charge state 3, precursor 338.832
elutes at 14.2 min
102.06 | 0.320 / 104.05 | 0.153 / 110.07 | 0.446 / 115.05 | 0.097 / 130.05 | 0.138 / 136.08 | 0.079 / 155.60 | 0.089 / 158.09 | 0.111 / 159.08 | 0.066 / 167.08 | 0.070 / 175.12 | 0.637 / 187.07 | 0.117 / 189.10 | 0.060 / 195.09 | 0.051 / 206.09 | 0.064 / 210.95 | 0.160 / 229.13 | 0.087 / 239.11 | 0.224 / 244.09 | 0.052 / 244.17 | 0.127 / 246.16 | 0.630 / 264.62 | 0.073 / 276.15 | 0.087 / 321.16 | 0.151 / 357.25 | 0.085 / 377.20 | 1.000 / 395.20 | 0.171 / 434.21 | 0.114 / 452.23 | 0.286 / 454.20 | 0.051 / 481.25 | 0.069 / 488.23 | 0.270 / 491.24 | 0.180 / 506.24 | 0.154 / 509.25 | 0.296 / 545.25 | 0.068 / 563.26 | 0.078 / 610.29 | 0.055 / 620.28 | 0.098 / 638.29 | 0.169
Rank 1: HTVGGGEMAR
Confidence: 0.99
Other possibilities: none in contention
Theoretical neutral mass: 1013.4713 Da | Source protein: Proline-rich protein 14 (PRR14, Q9BWN1) | Position in protein: 362-371 | Taxon: Homo sapiens | Order not shown by the fragments: H1-T2, V3-G4
Fragment matches:
* 102.06 = immonium E
* 104.05 = immonium M
* 110.07 = immonium H
* 115.05 = int(GG)
* 158.09 = y1-NH3
* 159.08 = int(GE-CO)
* 175.12 = y1
* 187.07 = int(GE)
* 189.10 = y3(2+)
* 229.13 = y2-NH3
* 239.11 = b2
* 244.09 = int(GGE)
* 246.16 = y2
* 377.20 = y3
* 395.20 = b4
* 434.21 = b5-H2O
* 452.23 = b5
* 481.25 = a6
* 488.23 = y4-H2O
* 491.24 = b6-H2O
* 506.24 = y4
* 509.25 = b6
* 545.25 = y5-H2O
* 563.26 = y5
* 610.29 = a7
* 620.28 = y6
* 638.29 = b7

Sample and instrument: Source species: Homo sapiens. Experimental condition: strain: U2OS; material: cells; method: Q Exactive HF; fraction: F1. Digestion protease: trypsin. Note that fragmentation was by HCD.